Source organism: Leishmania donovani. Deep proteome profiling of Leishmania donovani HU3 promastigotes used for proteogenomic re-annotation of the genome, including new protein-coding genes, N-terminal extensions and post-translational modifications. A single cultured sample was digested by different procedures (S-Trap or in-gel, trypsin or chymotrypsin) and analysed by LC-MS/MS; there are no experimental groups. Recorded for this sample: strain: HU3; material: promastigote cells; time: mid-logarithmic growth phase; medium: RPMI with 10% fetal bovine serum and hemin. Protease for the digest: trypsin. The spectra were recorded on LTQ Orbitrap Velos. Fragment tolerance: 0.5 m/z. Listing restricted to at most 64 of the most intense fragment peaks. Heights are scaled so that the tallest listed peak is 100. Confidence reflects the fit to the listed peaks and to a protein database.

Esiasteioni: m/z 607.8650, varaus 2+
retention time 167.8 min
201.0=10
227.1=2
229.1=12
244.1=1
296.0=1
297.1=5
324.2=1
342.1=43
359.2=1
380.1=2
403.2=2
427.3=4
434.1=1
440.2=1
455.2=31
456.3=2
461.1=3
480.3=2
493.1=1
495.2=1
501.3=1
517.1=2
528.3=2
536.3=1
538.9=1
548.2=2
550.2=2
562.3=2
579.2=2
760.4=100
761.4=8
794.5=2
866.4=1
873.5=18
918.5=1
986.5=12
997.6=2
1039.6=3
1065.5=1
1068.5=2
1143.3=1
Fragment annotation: y5 (550.2), y7 +PL (760.4), y8 +L (873.5), y9 +L (986.5), b2 +DI (229.1), b3 +L (342.1), b4 +L (455.2), b10 (1068.5), a4 (427.3), a2 or y2-NH3 (201.0), b4 M+1 (456.3), y7 M+1 (761.4)
Peptide: DILLPLFNAAK
Est. probability: 0.99
Formula: C58H95N13O15; Explained intensity: 83%